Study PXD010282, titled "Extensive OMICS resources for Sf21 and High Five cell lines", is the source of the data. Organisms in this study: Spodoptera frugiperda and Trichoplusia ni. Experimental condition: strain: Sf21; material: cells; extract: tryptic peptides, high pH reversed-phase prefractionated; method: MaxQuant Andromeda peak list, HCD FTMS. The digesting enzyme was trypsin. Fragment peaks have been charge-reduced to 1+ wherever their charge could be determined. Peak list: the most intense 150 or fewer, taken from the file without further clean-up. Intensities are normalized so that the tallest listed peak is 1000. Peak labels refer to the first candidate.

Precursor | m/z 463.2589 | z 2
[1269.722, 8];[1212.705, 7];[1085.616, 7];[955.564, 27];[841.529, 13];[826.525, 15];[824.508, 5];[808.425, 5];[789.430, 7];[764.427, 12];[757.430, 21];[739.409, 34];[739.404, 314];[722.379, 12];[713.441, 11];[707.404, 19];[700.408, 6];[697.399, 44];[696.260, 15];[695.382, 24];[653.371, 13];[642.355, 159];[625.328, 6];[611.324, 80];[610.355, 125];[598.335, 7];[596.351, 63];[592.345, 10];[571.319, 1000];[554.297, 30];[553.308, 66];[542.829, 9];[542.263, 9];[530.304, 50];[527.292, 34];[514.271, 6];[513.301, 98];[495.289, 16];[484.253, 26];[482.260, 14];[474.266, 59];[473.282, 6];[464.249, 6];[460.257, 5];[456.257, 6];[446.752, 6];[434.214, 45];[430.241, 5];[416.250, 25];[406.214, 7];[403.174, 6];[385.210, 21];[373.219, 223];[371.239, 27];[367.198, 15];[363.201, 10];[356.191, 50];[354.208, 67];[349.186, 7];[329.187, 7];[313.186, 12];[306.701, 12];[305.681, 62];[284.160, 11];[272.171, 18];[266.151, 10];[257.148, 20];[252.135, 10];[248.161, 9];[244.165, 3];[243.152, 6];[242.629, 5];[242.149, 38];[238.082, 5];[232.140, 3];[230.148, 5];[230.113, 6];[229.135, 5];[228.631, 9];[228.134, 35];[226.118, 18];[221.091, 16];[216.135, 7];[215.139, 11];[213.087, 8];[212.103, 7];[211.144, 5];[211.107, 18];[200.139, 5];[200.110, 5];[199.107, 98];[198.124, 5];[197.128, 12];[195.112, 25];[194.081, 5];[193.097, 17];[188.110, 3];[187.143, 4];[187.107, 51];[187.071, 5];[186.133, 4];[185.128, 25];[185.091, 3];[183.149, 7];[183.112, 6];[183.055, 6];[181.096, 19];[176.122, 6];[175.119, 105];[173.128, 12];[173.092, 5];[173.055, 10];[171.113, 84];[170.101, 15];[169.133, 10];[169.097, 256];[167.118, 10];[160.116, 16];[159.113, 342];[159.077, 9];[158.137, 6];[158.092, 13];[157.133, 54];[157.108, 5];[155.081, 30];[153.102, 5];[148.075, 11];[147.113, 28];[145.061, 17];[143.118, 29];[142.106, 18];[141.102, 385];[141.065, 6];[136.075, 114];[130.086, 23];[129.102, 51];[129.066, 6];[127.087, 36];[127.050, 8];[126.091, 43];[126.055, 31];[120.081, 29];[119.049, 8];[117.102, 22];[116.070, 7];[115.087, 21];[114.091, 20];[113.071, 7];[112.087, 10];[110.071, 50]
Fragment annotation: 112.087 R-NH3 immonium, 157.108 y1-H2O, 158.092 y1-NH3, 159.113 a2, 160.116 a2 13C, 169.097 b2-H2O, 169.133 int. VP-CO, 170.101 b2-H2O 13C, 171.113 int. PT-CO, 175.119 y1, 176.122 y1 13C, 181.096 int. PT-H2O, 187.107 b2, 188.110 b2 13C, 197.128 int. VP, 199.107 int. PT, 200.110 int. PT 13C, 228.631 y4-H2O++, 229.135 y4-H2O++ 13C, 266.151 b3-H2O, 284.160 b3, 356.191 y3-NH3, 367.198 int. PAPT, 373.219 y3, 456.257 y4-H2O, 464.249 int. PAPTP, 474.266 y4, 554.297 y5-NH3, 571.319 y5, 625.328 y6-NH3, 642.355 y6, 722.379 y7-NH3, 739.409 y7
Proposed peptides:
- SVPAPTPTR: confident, 99%
Monoisotopic mass: 924.5029 Da
Mass error: +0.4 ppm
Cleavages seen: 6 of 8
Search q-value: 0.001
Order not fixed by the main ion series: S1-V2, P7-T8